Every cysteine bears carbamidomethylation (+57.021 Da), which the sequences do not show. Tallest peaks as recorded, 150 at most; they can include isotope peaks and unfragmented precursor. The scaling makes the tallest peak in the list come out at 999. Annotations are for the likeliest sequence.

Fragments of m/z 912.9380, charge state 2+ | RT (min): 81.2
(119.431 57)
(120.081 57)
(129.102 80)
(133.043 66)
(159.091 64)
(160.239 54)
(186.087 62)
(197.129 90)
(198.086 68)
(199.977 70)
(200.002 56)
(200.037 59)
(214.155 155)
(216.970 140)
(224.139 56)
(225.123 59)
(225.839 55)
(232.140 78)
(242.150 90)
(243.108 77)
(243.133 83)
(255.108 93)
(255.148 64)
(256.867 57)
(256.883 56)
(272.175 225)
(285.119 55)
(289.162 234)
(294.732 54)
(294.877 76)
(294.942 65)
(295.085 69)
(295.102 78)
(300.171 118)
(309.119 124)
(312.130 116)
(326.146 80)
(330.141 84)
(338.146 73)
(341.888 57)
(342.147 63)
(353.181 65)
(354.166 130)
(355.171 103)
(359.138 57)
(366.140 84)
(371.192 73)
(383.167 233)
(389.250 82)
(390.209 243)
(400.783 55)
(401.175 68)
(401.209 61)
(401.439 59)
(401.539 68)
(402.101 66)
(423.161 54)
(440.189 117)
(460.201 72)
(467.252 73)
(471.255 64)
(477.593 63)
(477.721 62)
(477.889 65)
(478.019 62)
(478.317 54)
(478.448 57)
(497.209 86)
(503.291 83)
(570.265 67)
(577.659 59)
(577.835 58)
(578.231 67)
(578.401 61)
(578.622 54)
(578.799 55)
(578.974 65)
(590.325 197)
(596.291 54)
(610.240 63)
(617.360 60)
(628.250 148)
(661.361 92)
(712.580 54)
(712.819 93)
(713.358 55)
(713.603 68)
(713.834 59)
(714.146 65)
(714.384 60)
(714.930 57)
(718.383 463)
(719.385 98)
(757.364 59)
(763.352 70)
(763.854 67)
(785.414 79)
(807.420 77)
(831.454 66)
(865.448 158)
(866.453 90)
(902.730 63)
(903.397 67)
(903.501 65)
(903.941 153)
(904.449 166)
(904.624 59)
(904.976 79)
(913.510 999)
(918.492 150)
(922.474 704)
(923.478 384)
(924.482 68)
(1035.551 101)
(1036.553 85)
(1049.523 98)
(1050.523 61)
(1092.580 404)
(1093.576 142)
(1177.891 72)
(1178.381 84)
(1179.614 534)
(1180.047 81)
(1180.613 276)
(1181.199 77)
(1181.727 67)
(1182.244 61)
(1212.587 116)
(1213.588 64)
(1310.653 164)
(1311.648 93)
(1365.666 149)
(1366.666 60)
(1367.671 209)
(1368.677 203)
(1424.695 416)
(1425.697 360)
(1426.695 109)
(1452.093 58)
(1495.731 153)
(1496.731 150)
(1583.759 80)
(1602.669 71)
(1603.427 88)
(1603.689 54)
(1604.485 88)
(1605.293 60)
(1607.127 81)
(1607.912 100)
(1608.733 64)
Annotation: 120.081 [imm F]; 186.087 [b3]; 232.140 [y2]; 243.108 [b4]; 289.162 [y3]; 312.130 [b5-H2O]; 330.141 [b5]; 383.167 [b6-H2O]; 390.209 [y4]; 401.175 [b6]; 440.189 [b7-H2O]; 497.209 [b8-H2O]; 503.291 [y5]; 590.325 [y6]; 628.250 [b9-H2O]; 661.361 [y7]; 718.383 [y8]; 719.385 [y8 isotope]; 865.448 [y9]; 866.453 [y9 isotope]; 903.397 [b12]; 922.474 [y10]; 923.478 [y10 isotope]; 924.482 [y10 2nd isotope]; 1035.551 [y11]; 1036.553 [y11 isotope]; 1092.580 [y12]; 1093.576 [y12 isotope]; 1179.614 [y13]; 1180.613 [y13 isotope]; 1310.653 [y14]; 1311.648 [y14 isotope]; 1367.671 [y15]; 1368.677 [y15 isotope]; 1424.695 [y16]; 1425.697 [y16 isotope]; 1426.695 [y16 2nd isotope]; 1495.731 [y17]; 1496.731 [y17 isotope]
Top candidate: GGAGSAGGMSGLGFGASLTGGR [confident]
Chemical formula: C74H121N25O27S | Intensity explained: 44% | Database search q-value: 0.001 | Protein match: Protein transport protein SEC31 (A0A0F7SQD3) | Species: Phaffia rhodozyma | Order not shown by the fragments: G1-A3, G21-R22

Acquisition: This sample is of Phaffia rhodozyma origin. Proteins were extracted from 12 h cultures in urea buffer, alkylated with iodoacetamide, digested with trypsin and desalted on C18. K-ε-GG peptides were enriched by antibody. Analysis used nanoLC C18 on a Q Exactive HF-X in positive mode, DDA top20 with HCD. Sample conditions: strain: CBS 6938; material: cells; time: 12 h culture; extract: K-ε-GG ubiquitin remnant peptide enrichment. Peptides were produced with trypsin as the protease. Spectra were acquired by HCD fragmentation; the instrument was Q Exactive HF-X.